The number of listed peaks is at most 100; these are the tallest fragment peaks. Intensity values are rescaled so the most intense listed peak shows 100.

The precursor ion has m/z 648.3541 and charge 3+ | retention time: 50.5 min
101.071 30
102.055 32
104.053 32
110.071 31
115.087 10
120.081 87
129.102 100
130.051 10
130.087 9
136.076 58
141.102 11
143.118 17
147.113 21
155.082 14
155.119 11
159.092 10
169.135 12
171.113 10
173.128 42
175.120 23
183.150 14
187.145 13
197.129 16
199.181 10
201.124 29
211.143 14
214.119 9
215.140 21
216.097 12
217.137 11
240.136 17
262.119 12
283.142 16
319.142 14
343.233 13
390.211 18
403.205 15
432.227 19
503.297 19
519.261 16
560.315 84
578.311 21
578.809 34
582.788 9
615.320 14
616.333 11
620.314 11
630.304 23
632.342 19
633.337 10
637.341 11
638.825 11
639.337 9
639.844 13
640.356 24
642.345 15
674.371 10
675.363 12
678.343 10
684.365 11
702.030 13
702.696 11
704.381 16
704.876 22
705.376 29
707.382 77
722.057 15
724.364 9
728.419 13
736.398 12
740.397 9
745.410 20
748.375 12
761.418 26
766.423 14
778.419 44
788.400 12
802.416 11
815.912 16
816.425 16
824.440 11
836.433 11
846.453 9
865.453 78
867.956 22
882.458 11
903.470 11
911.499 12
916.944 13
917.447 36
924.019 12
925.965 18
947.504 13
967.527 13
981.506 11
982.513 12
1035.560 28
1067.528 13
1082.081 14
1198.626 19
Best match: TVNFGIIYGISAFGLSQR
Confidence: very strong, 99%
Competing matches: none
PTMs: none
Calculated monoisotopic mass: 1942.0312 Da
Mass error: +4.7 ppm
Bonds covered: 12 of 17
Labelled peaks:
ion	m/z
immonium Q	101.071
immonium F	120.081
immonium Y	136.076
a2	173.128
y1	175.120
b2	201.124
internal NFG	319.142
y3	390.211
internal NFGI	432.227
y4	503.297
b5	519.261
y5	560.315
b6-17	615.320
b6	632.342
precursor-18^3+	642.345
y13-17^2+	704.381
y6	707.382
y7	778.419
y8	865.453
b9-18	947.504
y10	1035.560
y11	1198.626

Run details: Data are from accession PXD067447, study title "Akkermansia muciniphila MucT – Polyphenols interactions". This one is from Akkermansia muciniphila ATCC BAA-835. Sample conditions: strain: MucT (ATCC BAA-835); material: cells; medium: basal medium; treatment: vehicle control; time: 12 h. Cleavage enzyme: trypsin. Run on Orbitrap Exploris 480, fragmented with HCD.